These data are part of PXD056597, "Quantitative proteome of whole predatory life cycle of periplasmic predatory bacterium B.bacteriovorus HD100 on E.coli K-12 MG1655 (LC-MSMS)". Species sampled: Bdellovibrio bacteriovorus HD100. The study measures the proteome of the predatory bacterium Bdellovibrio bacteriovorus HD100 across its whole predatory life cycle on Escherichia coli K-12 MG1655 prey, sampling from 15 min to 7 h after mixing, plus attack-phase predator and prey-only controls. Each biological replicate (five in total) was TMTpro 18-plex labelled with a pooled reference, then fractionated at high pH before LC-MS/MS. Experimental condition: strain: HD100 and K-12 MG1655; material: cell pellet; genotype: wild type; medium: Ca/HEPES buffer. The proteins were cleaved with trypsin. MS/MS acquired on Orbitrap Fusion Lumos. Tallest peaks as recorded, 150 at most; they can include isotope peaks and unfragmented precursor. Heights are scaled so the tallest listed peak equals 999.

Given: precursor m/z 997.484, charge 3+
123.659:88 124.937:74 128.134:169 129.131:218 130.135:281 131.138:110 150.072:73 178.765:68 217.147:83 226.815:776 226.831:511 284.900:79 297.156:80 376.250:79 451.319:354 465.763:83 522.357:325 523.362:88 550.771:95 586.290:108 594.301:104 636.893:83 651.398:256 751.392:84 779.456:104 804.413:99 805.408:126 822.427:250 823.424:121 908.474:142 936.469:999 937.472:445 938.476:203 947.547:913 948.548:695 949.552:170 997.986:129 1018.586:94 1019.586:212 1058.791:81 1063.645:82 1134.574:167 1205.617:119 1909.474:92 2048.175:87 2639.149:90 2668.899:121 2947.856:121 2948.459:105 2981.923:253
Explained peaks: 128.134: reporter; 129.131: reporter; 130.135: reporter; 131.138: reporter; 297.156: int PAQ; 376.250: b1; 451.319: y1; 465.763: y6-NH3++; 522.357: y2; 523.362: y2 13C; 651.398: y3; 751.392: b5; 779.456: y4; 804.413: b6-H2O; 805.408: b6-NH3; 822.427: b6; 823.424: b6 13C; 908.474: a7; 936.469: b7; 937.472: b7 13C; 938.476: b7 13C2; 947.547: y6; 948.548: y6 13C; 949.552: y6 13C2; 1018.586: y7; 1134.574: b9; 1205.617: b10
Leading candidate: (tmtpro)-ASSNSANPTASESMM(ox)DAAPAQEAK(tmtpro)
Match probability: 50%
Alternative assignments: (tmtpro)-ASSNSANPTASESM(ox)MDAAPAQEAK(tmtpro) (45%)
These differ only in where the modification sits.
Protein's organism: Bdellovibrio bacteriovorus
Precursor neutral mass: 2989.430 Da